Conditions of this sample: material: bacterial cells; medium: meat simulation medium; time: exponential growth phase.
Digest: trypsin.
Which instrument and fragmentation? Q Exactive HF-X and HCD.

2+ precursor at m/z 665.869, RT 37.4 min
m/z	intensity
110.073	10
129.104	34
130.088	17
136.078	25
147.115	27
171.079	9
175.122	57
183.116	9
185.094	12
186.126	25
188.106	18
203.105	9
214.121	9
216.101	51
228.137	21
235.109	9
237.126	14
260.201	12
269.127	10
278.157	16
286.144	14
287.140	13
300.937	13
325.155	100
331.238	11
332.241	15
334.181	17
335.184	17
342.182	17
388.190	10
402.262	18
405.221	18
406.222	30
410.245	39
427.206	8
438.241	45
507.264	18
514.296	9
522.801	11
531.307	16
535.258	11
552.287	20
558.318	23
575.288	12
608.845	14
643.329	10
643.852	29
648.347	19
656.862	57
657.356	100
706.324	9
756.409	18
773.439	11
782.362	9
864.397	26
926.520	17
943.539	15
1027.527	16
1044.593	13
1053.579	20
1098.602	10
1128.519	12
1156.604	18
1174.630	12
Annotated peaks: 175.122 y1+, 188.106 a2+, 216.101 b2+, 269.127 b3-H2O+, 287.140 b3+, 388.190 b4+, 402.262 y3+, 522.801 y9++, 531.307 y4+, 558.318 y10++, 608.845 y11++, 643.329 y5-NH3+, 656.862 precursor-H2O++, 657.356 precursor-NH3++, 756.409 y6-NH3+, 773.439 y6+, 926.520 y8-NH3+, 943.539 y8+, 1044.593 y9+, 1098.602 y10-NH3+, 1156.604 b11+
Leading candidate: NTATGILEEARR (prob. 0.99)
Theoretical neutral mass: 1329.7001 Da
Explained intensity: 38%
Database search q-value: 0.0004
From protein: Ribonuclease Y (rny, A0AAW8RCZ2)
Organism: Carnobacterium divergens
Measured neutral mass: 1329.723 Da
Order not shown by the fragments: G5-I6, L7-E8, A10-R11